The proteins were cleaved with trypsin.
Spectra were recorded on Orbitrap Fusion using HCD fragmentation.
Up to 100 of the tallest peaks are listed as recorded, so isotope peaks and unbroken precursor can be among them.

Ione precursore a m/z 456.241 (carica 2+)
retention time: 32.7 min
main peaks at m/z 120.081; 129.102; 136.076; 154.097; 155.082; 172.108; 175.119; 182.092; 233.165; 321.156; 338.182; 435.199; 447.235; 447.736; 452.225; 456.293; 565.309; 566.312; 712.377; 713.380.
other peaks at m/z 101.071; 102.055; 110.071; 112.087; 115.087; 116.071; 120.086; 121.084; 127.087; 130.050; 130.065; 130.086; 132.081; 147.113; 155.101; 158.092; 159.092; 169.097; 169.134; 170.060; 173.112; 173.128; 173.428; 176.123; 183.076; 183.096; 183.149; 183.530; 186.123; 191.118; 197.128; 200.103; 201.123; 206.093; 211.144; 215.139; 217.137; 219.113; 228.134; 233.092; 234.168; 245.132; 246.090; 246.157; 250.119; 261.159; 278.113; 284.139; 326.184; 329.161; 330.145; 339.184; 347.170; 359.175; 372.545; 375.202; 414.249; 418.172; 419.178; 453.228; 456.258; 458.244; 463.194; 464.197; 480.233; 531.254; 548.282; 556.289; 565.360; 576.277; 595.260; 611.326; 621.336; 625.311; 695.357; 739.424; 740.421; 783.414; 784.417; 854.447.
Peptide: QAFLNYR
Confidence: 0.99
Mods: none; Order not shown by the fragments: none
Fragment matches: a1 = 101.071, Imm-R-NH3 = 112.087, Imm-F = 120.081, Imm-F 13C = 121.084, Imm-Y = 136.076, y1-NH3 = 158.092, a2 = 172.108, a2 13C = 173.112, y1 = 175.119, y1 13C = 176.123, b2-H2O = 182.092, b2-NH3 = 183.076, b2-H2O 13C = 183.096, internal AF-CO = 191.118, b2 = 200.103, internal AF = 219.113, internal LN = 228.134, internal FL-CO = 233.165, internal FL-CO 13C = 234.168, internal NY-CO = 250.119, internal FL = 261.159, internal NY = 278.113, y2-NH3 = 321.156, b3-H2O = 329.161, b3-NH3 = 330.145, y2 = 338.182, y2 13C = 339.184, b3 = 347.170, internal FLN = 375.202, y3-NH3 = 435.199, precursor-H2O^2+ = 447.235, precursor-H2O^2+ 13C = 447.736, y3 = 452.225, y3 13C = 453.228, y4-NH3 = 548.282, b5-H2O = 556.289, y4 = 565.309, y4 13C = 566.312, y5-NH3 = 695.357, y5 = 712.377, y5 13C = 713.380, y6 = 783.414, y6 13C = 784.417